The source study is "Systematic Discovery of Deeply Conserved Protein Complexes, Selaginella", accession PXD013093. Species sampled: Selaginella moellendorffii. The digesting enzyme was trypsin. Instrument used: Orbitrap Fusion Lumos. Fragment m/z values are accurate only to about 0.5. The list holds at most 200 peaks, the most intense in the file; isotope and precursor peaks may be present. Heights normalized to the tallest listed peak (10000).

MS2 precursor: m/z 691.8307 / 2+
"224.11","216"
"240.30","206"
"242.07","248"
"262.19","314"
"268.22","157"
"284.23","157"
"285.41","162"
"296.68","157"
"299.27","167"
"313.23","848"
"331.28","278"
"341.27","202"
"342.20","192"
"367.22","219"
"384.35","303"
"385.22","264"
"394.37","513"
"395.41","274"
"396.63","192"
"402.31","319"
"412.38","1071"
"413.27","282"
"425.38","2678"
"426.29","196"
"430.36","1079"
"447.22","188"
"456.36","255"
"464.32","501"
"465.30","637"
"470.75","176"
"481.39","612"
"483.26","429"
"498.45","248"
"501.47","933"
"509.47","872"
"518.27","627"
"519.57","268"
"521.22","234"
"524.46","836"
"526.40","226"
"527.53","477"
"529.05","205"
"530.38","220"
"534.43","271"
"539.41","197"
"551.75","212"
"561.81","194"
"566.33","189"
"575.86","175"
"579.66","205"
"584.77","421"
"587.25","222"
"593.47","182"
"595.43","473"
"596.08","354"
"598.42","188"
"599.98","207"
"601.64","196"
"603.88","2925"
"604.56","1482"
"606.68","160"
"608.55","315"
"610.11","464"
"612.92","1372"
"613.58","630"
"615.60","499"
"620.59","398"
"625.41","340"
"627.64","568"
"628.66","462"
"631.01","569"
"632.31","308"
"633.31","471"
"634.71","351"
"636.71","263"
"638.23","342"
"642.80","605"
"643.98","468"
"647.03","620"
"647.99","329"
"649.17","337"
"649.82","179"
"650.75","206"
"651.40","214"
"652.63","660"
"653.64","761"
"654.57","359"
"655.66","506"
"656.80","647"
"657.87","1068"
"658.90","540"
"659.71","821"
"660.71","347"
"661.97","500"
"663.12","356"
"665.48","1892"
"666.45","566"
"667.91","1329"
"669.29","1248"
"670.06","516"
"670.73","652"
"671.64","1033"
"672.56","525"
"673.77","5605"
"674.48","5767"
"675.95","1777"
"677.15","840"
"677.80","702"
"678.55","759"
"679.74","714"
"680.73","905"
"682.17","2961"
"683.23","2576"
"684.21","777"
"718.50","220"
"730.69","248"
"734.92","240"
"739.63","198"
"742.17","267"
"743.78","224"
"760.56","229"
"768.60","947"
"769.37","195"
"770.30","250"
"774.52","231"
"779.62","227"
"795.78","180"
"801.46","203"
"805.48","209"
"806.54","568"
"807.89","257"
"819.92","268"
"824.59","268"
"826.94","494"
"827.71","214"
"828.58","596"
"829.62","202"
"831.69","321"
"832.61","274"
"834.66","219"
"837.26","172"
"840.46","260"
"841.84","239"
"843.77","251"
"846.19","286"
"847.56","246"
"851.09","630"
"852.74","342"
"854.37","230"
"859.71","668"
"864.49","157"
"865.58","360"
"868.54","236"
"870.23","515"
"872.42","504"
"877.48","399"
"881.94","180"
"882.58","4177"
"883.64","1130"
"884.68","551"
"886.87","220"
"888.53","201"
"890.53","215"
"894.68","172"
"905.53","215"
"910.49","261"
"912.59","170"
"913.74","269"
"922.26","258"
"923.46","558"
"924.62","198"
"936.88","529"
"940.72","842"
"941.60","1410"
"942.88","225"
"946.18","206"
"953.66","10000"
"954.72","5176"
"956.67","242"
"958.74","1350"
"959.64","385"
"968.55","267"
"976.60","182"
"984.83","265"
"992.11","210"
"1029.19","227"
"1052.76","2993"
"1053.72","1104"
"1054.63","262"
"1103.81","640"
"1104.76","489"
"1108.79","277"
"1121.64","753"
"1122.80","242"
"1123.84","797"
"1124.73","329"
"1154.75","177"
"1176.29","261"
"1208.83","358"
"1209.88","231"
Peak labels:
425.38 y3
524.46 y4
768.60 y6
882.58 y7
953.66 y8
1052.76 y9
612.92 y11++
331.28 b4
430.36 b5
501.47 b6
615.60 b7
958.74 b10
1121.64 b11
1208.83 b12
313.23 b4-H2O
412.38 b5-H2O
940.72 b10-H2O
941.60 b10-NH3
413.27 b5-H2O M+1
426.29 y3 M+1
883.64 y7 M+1
954.72 y8 M+1
959.64 b10 M+1
1053.72 y9 M+1
1122.80 b11 M+1
1209.88 b12 M+1
Sequence: ASTAVANDEVYSR
Certainty: 99%
PTMs: none
Molecular formula: C57H91N17O23
Error: -0.4 ppm
Backbone bonds with an ion: 9 of 12
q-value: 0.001
Precursor neutral mass: 1381.647 Da
Specificity: one end was not made by the enzyme